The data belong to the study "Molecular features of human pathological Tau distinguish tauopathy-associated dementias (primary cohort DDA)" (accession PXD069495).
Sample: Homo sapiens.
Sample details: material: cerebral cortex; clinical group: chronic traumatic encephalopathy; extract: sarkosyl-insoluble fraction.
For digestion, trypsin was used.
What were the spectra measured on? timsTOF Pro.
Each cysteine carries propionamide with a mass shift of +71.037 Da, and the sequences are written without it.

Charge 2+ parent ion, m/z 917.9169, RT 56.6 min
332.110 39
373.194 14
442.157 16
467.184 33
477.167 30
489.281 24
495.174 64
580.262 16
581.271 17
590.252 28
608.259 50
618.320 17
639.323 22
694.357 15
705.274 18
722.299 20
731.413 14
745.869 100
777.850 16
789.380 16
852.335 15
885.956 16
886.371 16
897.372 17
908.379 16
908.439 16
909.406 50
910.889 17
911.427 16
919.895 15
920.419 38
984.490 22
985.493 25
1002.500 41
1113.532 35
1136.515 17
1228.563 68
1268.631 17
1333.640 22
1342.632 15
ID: TDDYLD[Dehydrated]QPCLETVNR
Probability: 85%
Alternatives: n/a
Precursor mass error: -0.6 ppm
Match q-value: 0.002
From protein: Rab GDP dissociation inhibitor alpha (GDI1, P31150)
Location: 194-208
Protein's organism: Homo sapiens
Precursor neutral mass: 1833.819 Da
Residues the ladder does not order: T1-D3, P8-C9, T12-R15
Fragment matches: {"b3+": 332.11, "b4-H2O+": 477.17, "y4+": 489.28, "b4+": 495.17, "a5+": 580.26, "b5-H2O+": 590.25, "b5+": 608.26, "y5+": 618.32, "b6+": 705.27, "y6+": 731.41, "precursor-NH3++": 909.41, "y8-H2O+": 984.49, "y8-NH3+": 985.49, "y8+": 1002.50, "y9-NH3+": 1113.53}